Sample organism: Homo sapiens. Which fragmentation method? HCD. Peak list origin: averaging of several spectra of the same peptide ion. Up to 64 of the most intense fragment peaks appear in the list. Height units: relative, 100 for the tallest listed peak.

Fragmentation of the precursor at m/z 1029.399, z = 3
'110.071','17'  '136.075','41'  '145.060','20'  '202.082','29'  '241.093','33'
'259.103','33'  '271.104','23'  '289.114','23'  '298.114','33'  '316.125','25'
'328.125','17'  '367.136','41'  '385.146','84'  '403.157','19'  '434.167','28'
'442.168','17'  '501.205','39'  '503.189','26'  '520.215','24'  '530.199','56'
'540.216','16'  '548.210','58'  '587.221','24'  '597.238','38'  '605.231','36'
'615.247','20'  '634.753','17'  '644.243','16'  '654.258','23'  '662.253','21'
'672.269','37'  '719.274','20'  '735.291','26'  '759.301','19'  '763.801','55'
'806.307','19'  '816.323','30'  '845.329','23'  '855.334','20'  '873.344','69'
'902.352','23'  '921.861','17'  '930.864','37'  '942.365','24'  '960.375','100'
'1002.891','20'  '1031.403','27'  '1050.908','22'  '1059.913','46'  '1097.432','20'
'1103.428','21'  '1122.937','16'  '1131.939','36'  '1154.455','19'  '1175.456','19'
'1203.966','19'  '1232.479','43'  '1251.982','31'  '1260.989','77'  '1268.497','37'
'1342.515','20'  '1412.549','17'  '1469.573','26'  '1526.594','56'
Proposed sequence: GGSGGSYGGGSGSGGGSGGGYGGGSGGGHSGGSGGGHSGGSG (prob. 99%)
Chemical formula: C116H168N46O55 | Bond coverage: 29 of 41 | Protein match: Keratin, type I cytoskeletal 9 (KRT9, P35527) | Position in protein: 514-555
Interpreted peaks:
ion	m/z
Imm-H	110.071
Imm-Y	136.075
y2-H2O	145.060
b3	202.082
b4-H2O	241.093
b4	259.103
internal-SGGS	289.114
b5-H2O	298.114
b5	316.125
b6-H2O	385.146
b6	403.157
y6	501.205
y7-H2O	540.216
b7-H2O	548.210
y8-H2O	597.238
b8-H2O	605.231
y8	615.247
y17++	634.753
y9-H2O	654.258
b9-H2O	662.253
y9	672.269
b10-H2O	719.274
y20++	735.291
y10	759.301
y21++	763.801
b11-H2O	806.307
y11	816.323
y22++	845.329
y12-H2O	855.334
y12	873.344
y24++	902.352
y25-H2O++	921.861
y25++	930.864
y13-H2O	942.365
y13	960.375
y27++	1002.891
y28++	1031.403
y29-H2O++	1050.908
y29++	1059.913
y14	1097.432
y30++	1103.428
y31-H2O++	1122.937
y31++	1131.939
y15	1154.455
y32++	1175.456
y33++	1203.966
y34++	1232.479
y35-H2O++	1251.982
y35++	1260.989
y17	1268.497
y36++	1342.515
y19	1412.549
y20	1469.573
y21	1526.594